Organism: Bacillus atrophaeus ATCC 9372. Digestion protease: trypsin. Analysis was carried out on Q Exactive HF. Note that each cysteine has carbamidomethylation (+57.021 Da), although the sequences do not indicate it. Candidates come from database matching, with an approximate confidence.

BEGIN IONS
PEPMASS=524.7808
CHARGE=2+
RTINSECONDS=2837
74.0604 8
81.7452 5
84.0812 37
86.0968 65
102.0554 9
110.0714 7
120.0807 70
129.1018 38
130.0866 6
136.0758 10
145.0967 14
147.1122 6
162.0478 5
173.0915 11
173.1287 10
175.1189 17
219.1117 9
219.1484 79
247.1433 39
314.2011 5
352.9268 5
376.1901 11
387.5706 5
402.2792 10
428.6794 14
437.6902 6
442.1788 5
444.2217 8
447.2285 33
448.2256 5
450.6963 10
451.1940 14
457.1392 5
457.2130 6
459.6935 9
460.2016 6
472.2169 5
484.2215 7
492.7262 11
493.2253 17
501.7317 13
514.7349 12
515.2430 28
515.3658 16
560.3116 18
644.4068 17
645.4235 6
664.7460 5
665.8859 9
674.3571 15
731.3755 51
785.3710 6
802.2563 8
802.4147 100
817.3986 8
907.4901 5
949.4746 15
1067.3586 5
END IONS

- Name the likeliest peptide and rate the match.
    VFAGNLASNR - very strong

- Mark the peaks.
  175.12 = y1; 376.19 = y3; 447.23 = y4; 560.31 = y5; 674.36 = y6; 731.38 = y7; 802.41 = y8; 949.47 = y9; 247.14 = b2; 785.37 = y8-NH3; 472.22 = b5-NH3; 219.15 = a2; 219.11 = internal-FA; 86.10 = imm L/I; 120.08 = imm F
Looks chimeric with: SGVGKSETALELVKR, charge 3, m/z 525.30; its peaks: 402.28 = y3; 515.37 = y4; 644.41 = y5; 817.40 = b9